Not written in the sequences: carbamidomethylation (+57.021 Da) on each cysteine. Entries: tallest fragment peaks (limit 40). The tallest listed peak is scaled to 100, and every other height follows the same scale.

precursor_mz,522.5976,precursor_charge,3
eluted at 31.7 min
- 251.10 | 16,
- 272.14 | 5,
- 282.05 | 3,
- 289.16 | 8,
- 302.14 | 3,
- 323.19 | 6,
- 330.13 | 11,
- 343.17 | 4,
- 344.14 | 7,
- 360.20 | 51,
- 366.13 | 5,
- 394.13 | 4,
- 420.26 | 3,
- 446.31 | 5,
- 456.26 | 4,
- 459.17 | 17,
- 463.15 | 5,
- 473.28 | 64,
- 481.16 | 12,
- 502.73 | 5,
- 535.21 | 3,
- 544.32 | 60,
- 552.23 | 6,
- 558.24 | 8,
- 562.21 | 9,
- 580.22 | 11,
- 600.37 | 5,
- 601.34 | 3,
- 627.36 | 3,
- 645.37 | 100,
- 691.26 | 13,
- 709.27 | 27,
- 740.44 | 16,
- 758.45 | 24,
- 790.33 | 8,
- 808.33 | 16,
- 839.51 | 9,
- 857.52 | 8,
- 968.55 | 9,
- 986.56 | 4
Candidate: SYDDVEVLTALANR [high]
Modified residues: none
Chemical formula: C67H108N18O25
Monoisotopic mass: 1564.7733 Da
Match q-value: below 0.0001
Source protein: Cyclic nucleotide-binding domain protein (MXAN_6248, Q1CYZ6)
Position in protein: 97-110
Neutral mass: 1564.771 Da
Assigned peaks: b2 = 251.10; y2-NH3 = 272.14; y2 = 289.16; y6^2 = 323.19; int(DDV) = 330.13; y3-NH3 = 343.17; int(DVE) = 344.14; y3 = 360.20; b3 = 366.13; int(YDD) = 394.13; y8-H2O^2 = 420.26; y4-NH3 = 456.26; int(DDVE) = 459.17; b4-H2O = 463.15; y4 = 473.28; b4 = 481.16; y5 = 544.32; a5 = 552.23; b5-H2O = 562.21; b5 = 580.22; y6-H2O = 627.36; y6 = 645.37; b6-H2O = 691.26; b6 = 709.27; y7-H2O = 740.44; y7 = 758.45; b7-H2O = 790.33; b7 = 808.33; y8-H2O = 839.51; y8 = 857.52; y9-H2O = 968.55; y9 = 986.56

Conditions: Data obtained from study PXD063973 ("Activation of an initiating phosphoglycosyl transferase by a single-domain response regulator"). The sample was obtained from Myxococcus xanthus DK 1622. Sample details: strain: DK1622 background; material: cells. The enzyme used for digestion was trypsin. Mass spectrometer: Orbitrap Exploris 480. Fragmentation method: HCD.